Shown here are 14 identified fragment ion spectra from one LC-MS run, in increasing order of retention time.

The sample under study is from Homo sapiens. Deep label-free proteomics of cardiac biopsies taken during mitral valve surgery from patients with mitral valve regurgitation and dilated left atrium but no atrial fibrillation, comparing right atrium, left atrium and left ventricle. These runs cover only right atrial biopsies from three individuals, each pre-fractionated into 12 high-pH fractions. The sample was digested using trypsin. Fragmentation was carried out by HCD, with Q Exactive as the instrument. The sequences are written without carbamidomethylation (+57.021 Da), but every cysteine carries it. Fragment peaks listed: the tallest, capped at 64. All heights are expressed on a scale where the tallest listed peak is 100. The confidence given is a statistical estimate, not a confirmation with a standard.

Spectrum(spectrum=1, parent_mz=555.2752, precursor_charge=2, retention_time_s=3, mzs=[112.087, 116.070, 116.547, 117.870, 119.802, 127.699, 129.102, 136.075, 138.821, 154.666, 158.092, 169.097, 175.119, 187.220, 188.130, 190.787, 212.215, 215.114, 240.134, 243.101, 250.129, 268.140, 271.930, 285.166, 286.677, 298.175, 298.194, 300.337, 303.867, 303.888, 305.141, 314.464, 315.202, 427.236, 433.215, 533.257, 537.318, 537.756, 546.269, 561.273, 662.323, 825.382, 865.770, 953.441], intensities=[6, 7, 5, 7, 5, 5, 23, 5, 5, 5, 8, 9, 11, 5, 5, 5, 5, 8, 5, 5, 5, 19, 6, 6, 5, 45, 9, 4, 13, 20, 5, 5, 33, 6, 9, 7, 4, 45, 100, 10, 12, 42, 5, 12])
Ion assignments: 112.087 is immonium R-NH3, 136.075 is immonium Y, 158.092 is y_1-NH3+, 175.119 is y_1+, 215.114 is y_2-NH3+, 268.140 is b_2-NH3+, 285.166 is b_2+, 433.215 is y_4+, 546.269 is parent-H2O++, 561.273 is y_5+, 662.323 is y_6+, 825.382 is y_7+
Candidates:
* QRYTQSNGR (almost certain)
Modified residues: none; Elemental formula: C44H72N18O16; Intensity explained: 42%; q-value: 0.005; Source protein: Proteasome subunit alpha type-7 (PSMA7, O14818); Protein's organism: Homo sapiens

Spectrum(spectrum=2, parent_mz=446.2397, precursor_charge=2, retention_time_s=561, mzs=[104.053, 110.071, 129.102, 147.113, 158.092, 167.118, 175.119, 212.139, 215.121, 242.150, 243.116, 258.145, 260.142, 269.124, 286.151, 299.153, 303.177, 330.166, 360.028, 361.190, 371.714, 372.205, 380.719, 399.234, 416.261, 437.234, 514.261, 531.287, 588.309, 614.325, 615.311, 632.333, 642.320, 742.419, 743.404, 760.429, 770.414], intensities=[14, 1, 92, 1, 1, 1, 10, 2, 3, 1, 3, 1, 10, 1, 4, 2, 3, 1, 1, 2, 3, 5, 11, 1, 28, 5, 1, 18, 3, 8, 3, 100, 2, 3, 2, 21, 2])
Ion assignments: 104.053 is immonium M, 158.092 is y_1-NH3+, 175.119 is y_1+, 242.150 is int. IQ, 243.116 is b_2-NH3+, 260.142 is b_2+, 286.151 is y_2-NH3+, 303.177 is y_2+, 330.166 is int. TDI, 361.190 is b_3+, 371.714 is y_6-H2O++, 372.205 is y_6-NH3++, 380.719 is y_6++, 399.234 is y_3-NH3+, 416.261 is y_3+, 437.234 is parent-H2O++, 514.261 is y_4-NH3+, 531.287 is y_4+, 614.325 is y_5-H2O+, 615.311 is y_5-NH3+, 632.333 is y_5+, 742.419 is y_6-H2O+, 743.404 is y_6-NH3+, 760.429 is y_6+
Candidates:
* MKTDIQR (almost certain)
Modified residues: none; Elemental formula: C36H66N12O12S; Intensity explained: 69%; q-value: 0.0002; Source protein: ATP-dependent 6-phosphofructokinase, liver type (PFKL, P17858); Protein's organism: Homo sapiens

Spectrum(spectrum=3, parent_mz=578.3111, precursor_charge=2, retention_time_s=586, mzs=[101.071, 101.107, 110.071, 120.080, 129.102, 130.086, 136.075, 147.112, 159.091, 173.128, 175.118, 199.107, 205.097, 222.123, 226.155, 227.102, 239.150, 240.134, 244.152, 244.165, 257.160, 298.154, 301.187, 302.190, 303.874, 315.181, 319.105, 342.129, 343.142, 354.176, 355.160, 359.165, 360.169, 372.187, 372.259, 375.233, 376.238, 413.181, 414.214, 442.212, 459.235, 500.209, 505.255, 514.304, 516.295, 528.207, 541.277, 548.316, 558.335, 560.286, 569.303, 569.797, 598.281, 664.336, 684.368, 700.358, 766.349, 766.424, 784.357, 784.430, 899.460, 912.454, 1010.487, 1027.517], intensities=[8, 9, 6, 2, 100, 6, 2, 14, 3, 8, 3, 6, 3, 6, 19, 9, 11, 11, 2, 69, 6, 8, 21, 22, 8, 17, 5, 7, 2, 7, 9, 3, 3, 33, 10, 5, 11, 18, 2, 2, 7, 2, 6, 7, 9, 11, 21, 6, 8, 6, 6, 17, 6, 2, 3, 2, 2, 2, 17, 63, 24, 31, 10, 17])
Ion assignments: 101.071 is immonium Q, 101.107 is a_1+, 129.102 is y_1-H2O+, 130.086 is y_1-NH3+, 147.112 is y_1+, 159.091 is immonium W, 199.107 is int. PE-CO, 226.155 is y_2-H2O+, 227.102 is int. PE, 239.150 is b_2-H2O+, 240.134 is b_2-NH3+, 244.165 is y_2+, 257.160 is b_2+, 315.181 is int. WK, 342.129 is int. DPE, 354.176 is b_3-H2O+, 355.160 is b_3-NH3+, 372.187 is b_3+, 372.259 is y_3+, 413.181 is int. PEW, 505.255 is b_8++, 528.207 is int. DPEW, 541.277 is int. PEWK, 558.335 is y_4+, 569.303 is parent-H2O++, 569.797 is parent-NH3++, 598.281 is b_5+, 766.349 is b_6-H2O+, 766.424 is y_6-H2O+, 784.357 is b_6+, 784.430 is y_6+, 899.460 is y_7+, 912.454 is b_7+, 1010.487 is y_8-NH3+, 1027.517 is y_8+
Candidates:
* KQDPEWKPK (almost certain)
Modified residues: none; Elemental formula: C53H82N14O15; Intensity explained: 78%; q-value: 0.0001; Source protein: Coiled-coil domain-containing protein 50 (CCDC50, Q8IVM0); Protein's organism: Homo sapiens

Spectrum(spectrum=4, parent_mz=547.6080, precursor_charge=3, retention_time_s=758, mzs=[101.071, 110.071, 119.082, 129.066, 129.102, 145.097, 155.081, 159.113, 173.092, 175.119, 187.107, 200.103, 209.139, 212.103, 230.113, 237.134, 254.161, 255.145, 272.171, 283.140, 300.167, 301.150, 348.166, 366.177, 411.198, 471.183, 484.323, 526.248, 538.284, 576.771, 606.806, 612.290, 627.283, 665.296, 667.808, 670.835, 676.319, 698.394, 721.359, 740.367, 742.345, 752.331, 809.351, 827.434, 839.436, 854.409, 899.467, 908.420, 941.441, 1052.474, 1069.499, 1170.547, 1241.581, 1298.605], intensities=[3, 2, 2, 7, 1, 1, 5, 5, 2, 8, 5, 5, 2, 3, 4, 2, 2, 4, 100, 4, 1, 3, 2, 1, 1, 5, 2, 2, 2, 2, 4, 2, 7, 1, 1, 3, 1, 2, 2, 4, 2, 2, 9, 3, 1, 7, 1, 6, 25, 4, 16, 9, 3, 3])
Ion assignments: 101.071 is a_2+, 129.066 is b_2+, 145.097 is int. AT-CO, 155.081 is int. PG, 173.092 is int. AT, 175.119 is y_1+, 200.103 is b_3+, 212.103 is int. PGG, 230.113 is int. TQ, 254.161 is y_2-H2O+, 255.145 is y_2-NH3+, 272.171 is y_2+, 283.140 is b_4-H2O+, 301.150 is b_4+, 411.198 is b_5-H2O+, 471.183 is int. PGGGSD, 606.806 is y_12++, 627.283 is y_7-H2O+, 670.835 is y_13++, 676.319 is b_15-H2O++, 721.359 is y_14++, 742.345 is y_8+, 899.467 is b_9+
Candidates:
* AGATQSNIRPGGGSDPR (highly likely)
Modified residues: none; Elemental formula: C65H109N25O25; Intensity explained: 58%; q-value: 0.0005; Source protein: Xin actin-binding repeat-containing protein 1 (XIRP1, Q702N8); Protein's organism: Homo sapiens

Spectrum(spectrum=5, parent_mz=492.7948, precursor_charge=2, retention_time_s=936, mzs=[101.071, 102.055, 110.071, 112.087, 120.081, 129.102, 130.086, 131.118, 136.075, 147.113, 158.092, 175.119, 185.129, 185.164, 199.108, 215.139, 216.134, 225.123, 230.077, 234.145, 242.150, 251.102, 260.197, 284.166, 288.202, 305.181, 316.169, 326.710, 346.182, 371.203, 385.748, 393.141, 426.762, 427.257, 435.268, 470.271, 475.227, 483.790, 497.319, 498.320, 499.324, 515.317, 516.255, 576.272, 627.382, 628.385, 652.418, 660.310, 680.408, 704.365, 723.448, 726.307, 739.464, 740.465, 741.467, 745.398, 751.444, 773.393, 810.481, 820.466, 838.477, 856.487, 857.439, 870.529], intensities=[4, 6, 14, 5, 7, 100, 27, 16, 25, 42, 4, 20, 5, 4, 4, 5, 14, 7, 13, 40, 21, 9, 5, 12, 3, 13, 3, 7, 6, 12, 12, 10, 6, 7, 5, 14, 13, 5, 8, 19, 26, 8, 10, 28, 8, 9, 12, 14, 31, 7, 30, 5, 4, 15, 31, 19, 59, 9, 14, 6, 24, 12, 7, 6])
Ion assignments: 112.087 is immonium R-NH3, 129.102 is y_1-H2O+, 130.086 is y_1-NH3+, 147.113 is y_1+, 216.134 is y_2-H2O+, 234.145 is y_2+, 284.166 is b_5++, 305.181 is y_3+, 371.203 is b_3+, 385.748 is y_7++, 470.271 is b_4+, 483.790 is parent-H2O++, 515.317 is y_5+, 680.408 is b_6+, 723.448 is a_7+, 751.444 is b_7+, 810.481 is a_8+, 820.466 is b_8-H2O+, 838.477 is b_8+
Candidates:
* VDRVPLASK (almost certain)
Modified residues: none; Elemental formula: C43H77N13O13; Intensity explained: 50%; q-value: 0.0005; Source protein: Transcription initiation factor TFIID subunit 7 (TAF7, Q15545); Protein's organism: Homo sapiens

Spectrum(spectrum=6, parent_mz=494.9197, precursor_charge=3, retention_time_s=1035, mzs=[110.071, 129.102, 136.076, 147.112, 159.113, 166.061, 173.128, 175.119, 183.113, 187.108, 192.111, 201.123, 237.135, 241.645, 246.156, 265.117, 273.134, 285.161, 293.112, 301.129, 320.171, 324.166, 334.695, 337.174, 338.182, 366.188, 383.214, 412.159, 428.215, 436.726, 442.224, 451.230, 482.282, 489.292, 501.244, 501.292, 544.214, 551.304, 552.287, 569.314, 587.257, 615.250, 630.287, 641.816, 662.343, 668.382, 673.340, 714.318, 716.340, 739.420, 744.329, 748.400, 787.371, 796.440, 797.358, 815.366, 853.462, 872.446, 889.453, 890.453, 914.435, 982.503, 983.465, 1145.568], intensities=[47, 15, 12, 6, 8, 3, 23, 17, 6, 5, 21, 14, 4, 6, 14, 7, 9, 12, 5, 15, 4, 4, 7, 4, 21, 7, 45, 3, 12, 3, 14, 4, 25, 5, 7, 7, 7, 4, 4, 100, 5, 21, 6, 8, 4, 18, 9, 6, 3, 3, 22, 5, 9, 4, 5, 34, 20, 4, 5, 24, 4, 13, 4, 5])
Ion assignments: 110.071 is immonium H, 136.076 is immonium Y, 159.113 is int. VS-CO, 173.128 is a_2+, 175.119 is y_1+, 183.113 is b_2-H2O+, 187.108 is int. VS, 192.111 is y_3++, 201.123 is b_2+, 237.135 is int. VH, 241.645 is y_4++, 246.156 is y_2+, 265.117 is int. YE-CO, 273.134 is int. HY-CO, 285.161 is y_5++, 293.112 is int. YE, 301.129 is int. HY, 320.171 is b_3-H2O+, 324.166 is int. SVH, 334.695 is y_6++, 338.182 is b_3+, 366.188 is y_3-NH3+, 383.214 is y_3+, 428.215 is y_12+++, 482.282 is y_4+, 501.244 is b_4+, 551.304 is y_5-H2O+, 552.287 is y_5-NH3+, 569.314 is y_5+, 630.287 is b_5+, 641.816 is y_12++, 668.382 is y_6+, 716.340 is a_7+, 739.420 is y_7+, 744.329 is b_7+, 787.371 is a_8+, 796.440 is y_8+, 797.358 is b_8-H2O+, 815.366 is b_8+, 853.462 is y_9+, 914.435 is b_9+, 982.503 is y_10+, 983.465 is b_10-H2O+, 1145.568 is y_11+
Candidates:
* TVHYEGGAVSVHAR (almost certain)
Modified residues: none; Elemental formula: C64H99N21O20; Intensity explained: 80%; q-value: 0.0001; Source protein: Ryanodine receptor 2 (RYR2, Q92736); Protein's organism: Homo sapiens

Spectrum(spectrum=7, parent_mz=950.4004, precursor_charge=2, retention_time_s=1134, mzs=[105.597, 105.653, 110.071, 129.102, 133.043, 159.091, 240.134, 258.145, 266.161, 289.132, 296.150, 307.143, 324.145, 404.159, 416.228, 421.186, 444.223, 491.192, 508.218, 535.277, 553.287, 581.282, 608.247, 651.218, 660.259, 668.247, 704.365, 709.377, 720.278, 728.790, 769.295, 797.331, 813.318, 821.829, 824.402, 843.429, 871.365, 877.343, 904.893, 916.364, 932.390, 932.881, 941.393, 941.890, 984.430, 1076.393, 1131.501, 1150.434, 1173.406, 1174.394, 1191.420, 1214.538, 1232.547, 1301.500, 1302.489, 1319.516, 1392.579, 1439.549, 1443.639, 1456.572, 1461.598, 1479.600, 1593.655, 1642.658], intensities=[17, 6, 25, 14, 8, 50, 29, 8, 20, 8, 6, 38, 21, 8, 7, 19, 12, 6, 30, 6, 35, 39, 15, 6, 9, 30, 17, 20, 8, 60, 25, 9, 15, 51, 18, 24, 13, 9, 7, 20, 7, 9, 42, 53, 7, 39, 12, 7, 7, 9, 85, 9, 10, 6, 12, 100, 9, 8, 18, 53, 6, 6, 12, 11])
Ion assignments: 110.071 is immonium H, 129.102 is y_1-H2O+, 133.043 is immonium C(cam), 159.091 is immonium W, 240.134 is b_3-H2O+, 258.145 is b_3+, 266.161 is int. HK, 289.132 is y_2-H2O+, 296.150 is int. WH-CO, 307.143 is y_2+, 324.145 is int. WH, 404.159 is y_3-NH3+, 416.228 is a_4+, 421.186 is y_3+, 444.223 is b_4+, 491.192 is y_4-NH3+, 508.218 is y_4+, 553.287 is a_5+, 581.282 is b_5+, 651.218 is y_5-NH3+, 660.259 is y_10++, 668.247 is y_5+, 709.377 is b_6+, 720.278 is y_11-NH3++, 728.790 is y_11++, 769.295 is y_6+, 797.331 is b_13++, 813.318 is y_12-NH3++, 821.829 is y_12++, 824.402 is b_7+, 871.365 is y_13++, 877.343 is b_14++, 916.364 is y_7+, 941.393 is parent-H2O++, 941.890 is parent-NH3++, 984.430 is b_8+, 1076.393 is y_8+, 1131.501 is b_9+, 1173.406 is y_9-H2O+, 1174.394 is y_9-NH3+, 1191.420 is y_9+, 1214.538 is b_10-H2O+, 1232.547 is b_10+, 1301.500 is y_10-H2O+, 1302.489 is y_10-NH3+, 1319.516 is y_10+, 1392.579 is b_11+, 1439.549 is y_11-NH3+, 1456.572 is y_11+, 1461.598 is b_12-H2O+, 1479.600 is b_12+, 1593.655 is b_13+, 1642.658 is y_12+
Candidates:
* GTVWHKDCFTCSNCK (almost certain)
Modified residues: only the fixed ones; Elemental formula: C79H118N24O25S3; Intensity explained: 90%; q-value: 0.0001; Source protein: Four and a half LIM domains protein 1 (FHL1, Q13642); Protein's organism: Homo sapiens

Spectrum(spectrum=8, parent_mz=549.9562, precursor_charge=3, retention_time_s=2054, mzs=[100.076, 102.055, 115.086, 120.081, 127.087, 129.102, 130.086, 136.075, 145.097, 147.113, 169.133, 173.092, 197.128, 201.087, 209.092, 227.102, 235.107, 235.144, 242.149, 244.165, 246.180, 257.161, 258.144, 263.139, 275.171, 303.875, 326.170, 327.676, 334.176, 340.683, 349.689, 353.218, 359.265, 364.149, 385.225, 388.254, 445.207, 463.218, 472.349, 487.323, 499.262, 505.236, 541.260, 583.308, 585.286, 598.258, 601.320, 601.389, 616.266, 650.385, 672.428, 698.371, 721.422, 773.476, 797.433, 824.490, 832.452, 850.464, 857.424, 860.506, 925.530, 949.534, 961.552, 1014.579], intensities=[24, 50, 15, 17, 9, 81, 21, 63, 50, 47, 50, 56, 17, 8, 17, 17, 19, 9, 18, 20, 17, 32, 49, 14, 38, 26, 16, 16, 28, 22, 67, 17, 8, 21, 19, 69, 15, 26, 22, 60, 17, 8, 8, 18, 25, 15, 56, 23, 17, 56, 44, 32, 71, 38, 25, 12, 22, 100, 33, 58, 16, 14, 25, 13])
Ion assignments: 102.055 is immonium E, 129.102 is y_1-H2O+, 130.086 is y_1-NH3+, 145.097 is a_2+, 147.113 is y_1+, 173.092 is b_2+, 246.180 is y_2+, 359.265 is y_3+, 472.349 is y_4+, 598.258 is b_7-H2O+, 601.389 is y_5+, 616.266 is b_7+, 672.428 is y_6+, 773.476 is y_7+, 860.506 is y_8+, 961.552 is y_9+, 1014.579 is y_10-H2O+
Candidates:
* ATNGSGQATSTAELLVK (almost certain)
Modified residues: none; Elemental formula: C68H118N20O27; Intensity explained: 30%; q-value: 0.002; Source protein: Titin (TTN, Q8WZ42); Protein's organism: Homo sapiens
Likely interfering peptide: LKETEPVEAYVIQK [z=3] - 275.171 is y_2+, 388.254 is y_3+, 487.323 is y_4+, 601.320 is b_5+, 650.385 is y_5+, 698.371 is b_6+, 721.422 is y_6+, 797.433 is b_7+, 850.464 is y_7+, 949.534 is y_8+

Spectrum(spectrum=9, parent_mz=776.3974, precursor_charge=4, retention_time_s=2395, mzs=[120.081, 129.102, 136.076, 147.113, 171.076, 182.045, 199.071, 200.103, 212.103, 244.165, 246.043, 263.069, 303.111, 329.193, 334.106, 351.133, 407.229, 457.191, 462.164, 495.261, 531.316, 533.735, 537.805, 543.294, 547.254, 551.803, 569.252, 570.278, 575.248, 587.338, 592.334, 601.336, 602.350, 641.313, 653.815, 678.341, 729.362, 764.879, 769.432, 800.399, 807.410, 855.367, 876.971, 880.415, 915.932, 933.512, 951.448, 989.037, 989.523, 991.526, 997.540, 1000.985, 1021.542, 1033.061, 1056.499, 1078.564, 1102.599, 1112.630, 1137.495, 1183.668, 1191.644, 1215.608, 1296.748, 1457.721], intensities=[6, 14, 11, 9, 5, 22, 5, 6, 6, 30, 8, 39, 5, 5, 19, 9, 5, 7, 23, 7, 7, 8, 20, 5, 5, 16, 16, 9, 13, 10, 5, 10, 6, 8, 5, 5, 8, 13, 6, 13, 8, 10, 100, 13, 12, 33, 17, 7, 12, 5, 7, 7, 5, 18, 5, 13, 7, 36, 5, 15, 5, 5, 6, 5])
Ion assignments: 129.102 is y_1-H2O+, 136.076 is immonium Y, 147.113 is y_1+, 200.103 is int. AAG, 244.165 is y_2+, 303.111 is int. AAC, 407.229 is y_3+, 495.261 is b_9++, 543.294 is b_10-NH3++, 551.803 is b_10++, 592.334 is b_11-H2O++, 601.336 is b_11++, 729.362 is y_14++, 764.879 is y_15++, 769.432 is b_7+, 800.399 is y_16++, 880.415 is y_17++, 915.932 is y_18++, 951.448 is y_19++, 989.523 is b_9+, 1000.985 is y_20++, 1021.542 is y_9+, 1102.599 is b_10+, 1183.668 is b_11-H2O+, 1215.608 is y_11+, 1457.721 is y_14+
Candidates:
* LRKEGGQYGLVAACAAGGQGHAMIVEAYPK (highly likely)
Modified residues: only the fixed ones; Elemental formula: C135H216N40O40S2; Intensity explained: 33%; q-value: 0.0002; Source protein: Trifunctional enzyme subunit beta, mitochondrial (HADHB, P55084); Protein's organism: Homo sapiens

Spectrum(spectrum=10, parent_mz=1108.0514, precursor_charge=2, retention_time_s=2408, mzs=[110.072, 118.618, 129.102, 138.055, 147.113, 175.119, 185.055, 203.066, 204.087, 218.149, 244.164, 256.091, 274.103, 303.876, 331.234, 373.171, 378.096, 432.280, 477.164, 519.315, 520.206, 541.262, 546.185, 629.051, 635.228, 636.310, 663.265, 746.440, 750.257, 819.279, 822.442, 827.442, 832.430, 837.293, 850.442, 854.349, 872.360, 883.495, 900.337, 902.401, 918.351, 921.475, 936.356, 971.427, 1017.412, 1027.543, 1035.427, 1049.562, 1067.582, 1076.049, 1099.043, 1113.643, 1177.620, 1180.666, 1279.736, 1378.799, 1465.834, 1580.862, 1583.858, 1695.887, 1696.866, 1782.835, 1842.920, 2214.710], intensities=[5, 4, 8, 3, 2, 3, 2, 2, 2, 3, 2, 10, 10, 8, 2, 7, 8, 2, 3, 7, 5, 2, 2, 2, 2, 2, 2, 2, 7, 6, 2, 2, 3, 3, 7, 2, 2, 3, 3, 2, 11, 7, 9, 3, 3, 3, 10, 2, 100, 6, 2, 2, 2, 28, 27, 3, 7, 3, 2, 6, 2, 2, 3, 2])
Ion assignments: 110.072 is immonium H, 129.102 is y_1-H2O+, 147.113 is y_1+, 185.055 is b_2-H2O+, 203.066 is b_2+, 218.149 is y_2+, 256.091 is b_3-H2O+, 274.103 is b_3+, 331.234 is y_3+, 373.171 is b_4+, 378.096 is int. M[Oxidation]DD, 432.280 is y_4+, 477.164 is int. VM[Oxidation]DD, 519.315 is y_5+, 520.206 is b_5+, 635.228 is b_6+, 636.310 is int. PSHQVS, 746.440 is y_7+, 750.257 is b_7+, 819.279 is b_8-H2O+, 837.293 is b_8+, 872.360 is b_9-CH4SO+, 883.495 is y_8+, 918.351 is b_9-H2O+, 936.356 is b_9+, 971.427 is b_10-CH4SO+, 1017.412 is b_10-H2O+, 1035.427 is b_10+, 1067.582 is y_10+, 1076.049 is parent-CH4SO++, 1099.043 is parent-H2O++, 1180.666 is y_11+, 1279.736 is y_12+, 1378.799 is y_13+, 1465.834 is y_14+, 1580.862 is y_15+, 1695.887 is y_16+, 1842.920 is y_17+
Candidates:
* DSAVM[Oxidation]DDSVVIPSHQVSTLAK (almost certain)
Modified residues: oxidation on M5; Elemental formula: C93H155N25O35S; Intensity explained: 81%; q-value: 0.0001; Source protein: Ankyrin-2 (ANK2, Q01484); Protein's organism: Homo sapiens

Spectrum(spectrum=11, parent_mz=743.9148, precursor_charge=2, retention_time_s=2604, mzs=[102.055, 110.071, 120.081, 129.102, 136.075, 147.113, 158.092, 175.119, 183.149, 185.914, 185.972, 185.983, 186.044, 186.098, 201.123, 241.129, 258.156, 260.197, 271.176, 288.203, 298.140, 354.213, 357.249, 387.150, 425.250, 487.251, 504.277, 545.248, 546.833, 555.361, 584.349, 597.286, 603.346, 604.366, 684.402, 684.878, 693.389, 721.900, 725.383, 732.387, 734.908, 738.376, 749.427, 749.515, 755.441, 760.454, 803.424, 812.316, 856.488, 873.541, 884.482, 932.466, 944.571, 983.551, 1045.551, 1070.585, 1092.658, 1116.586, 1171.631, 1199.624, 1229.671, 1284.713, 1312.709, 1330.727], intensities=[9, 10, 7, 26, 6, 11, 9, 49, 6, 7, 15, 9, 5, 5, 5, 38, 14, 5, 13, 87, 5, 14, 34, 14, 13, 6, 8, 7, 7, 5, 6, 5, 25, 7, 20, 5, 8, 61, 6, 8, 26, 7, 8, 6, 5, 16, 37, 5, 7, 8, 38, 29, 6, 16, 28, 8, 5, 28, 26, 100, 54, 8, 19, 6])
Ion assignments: 102.055 is immonium E, 158.092 is y_1-NH3+, 175.119 is y_1+, 241.129 is b_2-NH3+, 258.156 is b_2+, 271.176 is y_2-NH3+, 288.203 is y_2+, 354.213 is b_3-NH3+, 425.250 is b_4-NH3+, 487.251 is y_4-NH3+, 504.277 is y_4+, 555.361 is b_5+, 603.346 is y_5+, 684.402 is b_6+, 684.878 is y_12-NH3++, 693.389 is y_12++, 732.387 is y_6+, 734.908 is parent-H2O++, 755.441 is b_7+, 803.424 is y_7+, 856.488 is a_8+, 884.482 is b_8+, 932.466 is y_8+, 983.551 is b_9+, 1045.551 is y_9+, 1070.585 is b_10+, 1116.586 is y_10+, 1171.631 is a_11+, 1199.624 is b_11+, 1229.671 is y_11+, 1284.713 is a_12+, 1312.709 is b_12+
Candidates:
* TRLALEAEVSELR (almost certain)
Modified residues: none; Elemental formula: C63H111N19O22; Intensity explained: 69%; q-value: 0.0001; Source protein: Myosin-14 (MYH14, Q7Z406); Protein's organism: Homo sapiens

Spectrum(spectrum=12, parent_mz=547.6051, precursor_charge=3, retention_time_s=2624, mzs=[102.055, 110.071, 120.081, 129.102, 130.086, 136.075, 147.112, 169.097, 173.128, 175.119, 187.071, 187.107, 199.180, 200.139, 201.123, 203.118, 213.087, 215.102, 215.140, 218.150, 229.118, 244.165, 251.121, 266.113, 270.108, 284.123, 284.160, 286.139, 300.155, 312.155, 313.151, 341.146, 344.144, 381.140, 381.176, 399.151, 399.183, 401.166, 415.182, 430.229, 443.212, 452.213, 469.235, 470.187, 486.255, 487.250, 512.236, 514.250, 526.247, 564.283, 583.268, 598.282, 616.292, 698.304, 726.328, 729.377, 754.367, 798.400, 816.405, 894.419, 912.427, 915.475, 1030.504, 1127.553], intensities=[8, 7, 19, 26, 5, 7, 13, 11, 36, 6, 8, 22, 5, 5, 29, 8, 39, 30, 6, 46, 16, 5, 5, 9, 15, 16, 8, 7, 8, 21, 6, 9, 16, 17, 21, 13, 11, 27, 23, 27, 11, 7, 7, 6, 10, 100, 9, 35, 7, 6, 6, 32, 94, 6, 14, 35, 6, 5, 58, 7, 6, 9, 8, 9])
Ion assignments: 102.055 is immonium E, 129.102 is y_1-H2O+, 130.086 is y_1-NH3+, 147.112 is y_1+, 169.097 is int. AP, 187.071 is int. DA, 187.107 is a_2+, 200.139 is y_2-H2O+, 201.123 is y_2-NH3+, 213.087 is int. PD, 215.102 is b_2+, 218.150 is y_2+, 229.118 is int. DI, 270.108 is int. GPD, 284.123 is int. DAP, 300.155 is int. IDA, 312.155 is int. PDV, 341.146 is int. GPDA, 344.144 is int. DID, 399.151 is int. DAPD, 415.182 is int. DIDA, 430.229 is y_4+, 443.212 is b_4+, 469.235 is y_5-H2O+, 486.255 is a_5+, 487.250 is y_5+, 514.250 is b_5+, 564.283 is y_11++, 598.282 is y_6-H2O+, 616.292 is y_6+, 726.328 is b_7+, 729.377 is y_7+, 798.400 is y_8-H2O+, 816.405 is y_8+, 894.419 is b_9-H2O+, 912.427 is b_9+, 915.475 is y_9+, 1030.504 is y_10+, 1127.553 is y_11+
Candidates:
* VDIDAPDVSIEGPDAK (almost certain)
Modified residues: none; Elemental formula: C70H113N17O28; Intensity explained: 77%; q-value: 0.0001; Source protein: Neuroblast differentiation-associated protein AHNAK (AHNAK, Q09666); Protein's organism: Homo sapiens

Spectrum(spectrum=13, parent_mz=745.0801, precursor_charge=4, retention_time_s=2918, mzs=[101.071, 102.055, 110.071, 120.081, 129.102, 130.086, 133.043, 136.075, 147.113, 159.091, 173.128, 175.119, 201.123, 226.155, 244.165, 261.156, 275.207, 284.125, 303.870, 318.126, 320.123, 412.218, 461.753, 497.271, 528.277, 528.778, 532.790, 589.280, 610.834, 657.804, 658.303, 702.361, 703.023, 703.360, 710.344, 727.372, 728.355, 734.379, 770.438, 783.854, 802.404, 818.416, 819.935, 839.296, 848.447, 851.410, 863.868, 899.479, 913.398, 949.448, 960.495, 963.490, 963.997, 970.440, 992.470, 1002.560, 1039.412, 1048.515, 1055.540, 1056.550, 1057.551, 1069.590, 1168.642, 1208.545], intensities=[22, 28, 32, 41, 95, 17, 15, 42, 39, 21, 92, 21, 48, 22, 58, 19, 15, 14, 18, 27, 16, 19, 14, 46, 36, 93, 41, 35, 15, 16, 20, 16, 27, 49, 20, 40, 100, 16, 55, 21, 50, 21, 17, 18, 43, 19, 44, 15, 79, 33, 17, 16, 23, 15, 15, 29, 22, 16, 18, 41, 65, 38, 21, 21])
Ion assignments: 101.071 is immonium Q, 102.055 is immonium E, 110.071 is immonium H, 120.081 is immonium F, 129.102 is y_1-H2O+, 130.086 is y_1-NH3+, 133.043 is immonium C(cam), 147.113 is y_1+, 173.128 is a_2+, 201.123 is b_2+, 275.207 is y_2+, 783.854 is y_13++, 818.416 is y_7+, 863.868 is y_14++, 913.398 is y_15++, 949.448 is y_8+, 1039.412 is b_10+, 1048.515 is y_9+, 1208.545 is y_10+
Candidates:
* TVFAGSSCNDIVCTEQCVMSGHFDKK (highly likely)
Modified residues: only the fixed ones; Elemental formula: C123H193N35O43S4; Intensity explained: 34%; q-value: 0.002; Source protein: Autophagy-related protein 16-1 (ATG16L1, Q676U5); Protein's organism: Homo sapiens

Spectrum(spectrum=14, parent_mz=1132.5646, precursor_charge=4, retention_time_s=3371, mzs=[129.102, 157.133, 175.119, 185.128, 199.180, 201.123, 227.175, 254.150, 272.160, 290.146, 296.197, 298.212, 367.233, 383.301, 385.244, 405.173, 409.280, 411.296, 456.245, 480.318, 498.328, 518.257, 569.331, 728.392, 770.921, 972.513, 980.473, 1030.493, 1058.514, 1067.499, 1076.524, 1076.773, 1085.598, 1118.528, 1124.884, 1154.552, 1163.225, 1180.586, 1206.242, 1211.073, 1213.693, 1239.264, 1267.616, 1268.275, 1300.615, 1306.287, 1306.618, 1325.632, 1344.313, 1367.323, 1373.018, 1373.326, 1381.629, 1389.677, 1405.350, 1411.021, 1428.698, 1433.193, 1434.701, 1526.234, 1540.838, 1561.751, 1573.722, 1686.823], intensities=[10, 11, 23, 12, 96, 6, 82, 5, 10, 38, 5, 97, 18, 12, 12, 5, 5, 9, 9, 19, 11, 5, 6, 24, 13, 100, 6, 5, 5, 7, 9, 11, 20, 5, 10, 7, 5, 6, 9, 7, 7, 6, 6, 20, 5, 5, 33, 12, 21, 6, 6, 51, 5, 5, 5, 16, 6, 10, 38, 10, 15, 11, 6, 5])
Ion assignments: 157.133 is int. IA-CO, 175.119 is y_1+, 185.128 is int. IA, 199.180 is a_2+, 201.123 is int. LS, 227.175 is b_2+, 254.150 is int. ALS-H2O, 272.160 is int. ALS, 290.146 is y_2+, 298.212 is b_3+, 383.301 is a_4+, 385.244 is int. IALS, 405.173 is y_3+, 411.296 is b_4+, 456.245 is int. PTEK, 480.318 is b_5-H2O+, 498.328 is b_5+, 518.257 is y_4+, 569.331 is int. PTEKL, 728.392 is y_6+, 770.921 is y_13++, 972.513 is y_8+, 1085.598 is y_9+, 1118.528 is y_18++, 1211.073 is y_20++, 1213.693 is y_10+, 1267.616 is y_21++, 1306.287 is y_33+++, 1540.838 is y_13+
Candidates:
* LIALSIDSVEDHLAWSKDINAYNCEEPTEKLPFPIIDDR (highly likely)
Modified residues: only the fixed ones; Elemental formula: C202H312N50O66S; Intensity explained: 63%; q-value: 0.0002; Source protein: Peroxiredoxin-6 (PRDX6, P30041); Protein's organism: Homo sapiens